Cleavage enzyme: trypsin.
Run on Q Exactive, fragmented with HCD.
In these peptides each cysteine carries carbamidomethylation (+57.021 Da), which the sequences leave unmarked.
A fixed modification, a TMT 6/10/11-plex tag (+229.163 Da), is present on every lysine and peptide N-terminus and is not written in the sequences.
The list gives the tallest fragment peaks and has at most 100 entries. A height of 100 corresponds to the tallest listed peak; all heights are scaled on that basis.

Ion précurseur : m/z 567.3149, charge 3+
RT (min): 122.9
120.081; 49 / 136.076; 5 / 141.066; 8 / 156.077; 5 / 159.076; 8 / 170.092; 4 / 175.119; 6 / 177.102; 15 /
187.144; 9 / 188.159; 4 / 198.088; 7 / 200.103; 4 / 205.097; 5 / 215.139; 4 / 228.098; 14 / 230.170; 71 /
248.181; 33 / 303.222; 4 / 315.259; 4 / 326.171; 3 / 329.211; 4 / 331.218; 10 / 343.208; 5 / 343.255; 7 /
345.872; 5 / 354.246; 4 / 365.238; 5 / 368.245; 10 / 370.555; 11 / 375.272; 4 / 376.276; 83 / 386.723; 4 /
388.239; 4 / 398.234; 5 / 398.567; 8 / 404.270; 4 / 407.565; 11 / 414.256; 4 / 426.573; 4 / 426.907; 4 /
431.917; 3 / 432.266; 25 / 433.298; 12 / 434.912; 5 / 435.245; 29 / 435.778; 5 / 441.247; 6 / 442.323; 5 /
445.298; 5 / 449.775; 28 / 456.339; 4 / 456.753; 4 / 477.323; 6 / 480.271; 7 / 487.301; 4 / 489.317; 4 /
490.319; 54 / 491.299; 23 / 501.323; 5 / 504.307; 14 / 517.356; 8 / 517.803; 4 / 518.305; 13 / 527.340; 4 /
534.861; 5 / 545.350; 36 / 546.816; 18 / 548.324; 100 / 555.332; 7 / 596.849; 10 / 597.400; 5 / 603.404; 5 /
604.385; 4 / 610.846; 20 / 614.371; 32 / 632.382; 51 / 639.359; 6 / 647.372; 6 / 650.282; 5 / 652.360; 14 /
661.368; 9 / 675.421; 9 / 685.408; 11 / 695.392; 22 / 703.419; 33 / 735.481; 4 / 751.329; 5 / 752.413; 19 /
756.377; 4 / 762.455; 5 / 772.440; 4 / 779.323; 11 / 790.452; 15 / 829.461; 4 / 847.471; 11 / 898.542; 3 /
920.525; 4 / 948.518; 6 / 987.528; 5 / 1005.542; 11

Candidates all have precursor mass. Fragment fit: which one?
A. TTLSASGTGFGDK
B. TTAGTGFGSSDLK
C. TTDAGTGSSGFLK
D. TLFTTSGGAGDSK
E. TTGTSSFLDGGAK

A, peptide TTLSASGTGFGDK. Tally of matched b and y ions: 14 for A, 5 for B, 3 for C, 2 for D and 3 for E.

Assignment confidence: very strong
Ions assigned:
548.324 → y3
376.276 → y1
230.170 → tag ion
632.382 → b4
120.081 → Imm-F
545.350 → b3
703.419 → b5
614.371 → b4-H2O
432.266 → b2
491.299 → y2
695.392 → y4
752.413 → y5
790.452 → b6
177.102 → internal-GF-CO
685.408 → b5-H2O
1005.542 → b9
847.471 → b7
331.218 → b1
675.421 → a5
187.144 → internal-TL-CO
517.356 → a3
141.066 → internal-SA-H2O
159.076 → internal-SA
948.518 → b8
762.455 → a6
987.528 → b9-H2O
205.097 → internal-GF
414.256 → b2-H2O
829.461 → b7-H2O
527.340 → b3-H2O
404.270 → a2
303.222 → a1
920.525 → a8
772.440 → b6-H2O
215.139 → internal-TL
604.385 → a4